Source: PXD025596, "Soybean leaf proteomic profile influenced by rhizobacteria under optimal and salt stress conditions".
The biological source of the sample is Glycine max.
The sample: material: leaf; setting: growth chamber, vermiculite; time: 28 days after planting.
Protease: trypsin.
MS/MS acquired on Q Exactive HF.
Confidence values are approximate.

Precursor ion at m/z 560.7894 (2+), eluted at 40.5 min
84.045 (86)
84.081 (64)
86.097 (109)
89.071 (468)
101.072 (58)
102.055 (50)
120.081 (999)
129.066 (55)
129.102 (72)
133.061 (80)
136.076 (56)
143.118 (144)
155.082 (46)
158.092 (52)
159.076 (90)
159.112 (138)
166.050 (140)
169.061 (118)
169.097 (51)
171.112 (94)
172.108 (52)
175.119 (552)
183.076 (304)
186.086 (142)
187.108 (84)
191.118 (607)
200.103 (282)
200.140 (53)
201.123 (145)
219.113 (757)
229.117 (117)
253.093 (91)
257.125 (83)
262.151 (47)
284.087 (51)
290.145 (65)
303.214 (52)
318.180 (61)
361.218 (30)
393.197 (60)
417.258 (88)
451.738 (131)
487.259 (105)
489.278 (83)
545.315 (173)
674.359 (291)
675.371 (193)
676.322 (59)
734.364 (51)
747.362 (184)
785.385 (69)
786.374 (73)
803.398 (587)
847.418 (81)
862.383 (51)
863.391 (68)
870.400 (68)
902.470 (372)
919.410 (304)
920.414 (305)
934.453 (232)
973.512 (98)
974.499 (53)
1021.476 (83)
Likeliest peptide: FAVEEQNKR, probability 0.99
Mods: none; Precursor error: -2.7 ppm; Bond coverage: 8 of 8; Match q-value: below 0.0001; Residues whose order the peaks leave open: none
Ion assignments:
84.045 immonium E-H2O
84.081 immonium K-NH3
101.072 immonium Q
102.055 immonium E
120.081 immonium F
143.118 internal-AV-CO
158.092 y_1-NH3
171.112 internal-AV
175.119 y_1
191.118 a_2
201.123 internal-VE-CO
219.113 b_2
229.117 internal-VE
303.214 y_2
318.180 b_3
393.197 y_6-H2O^2
417.258 y_3
451.738 y_7^2
487.259 y_8^2
545.315 y_4
674.359 y_5
785.385 y_6-H2O
786.374 y_6-NH3
803.398 y_6
902.470 y_7
973.512 y_8
Further peaks fit a co-eluting peptide: AQGDADSALDR (2+, m/z 559.76): b_2 200.103, b_3 257.125, y_2 290.145, y_6 676.322, y_7 747.362, y_9 919.410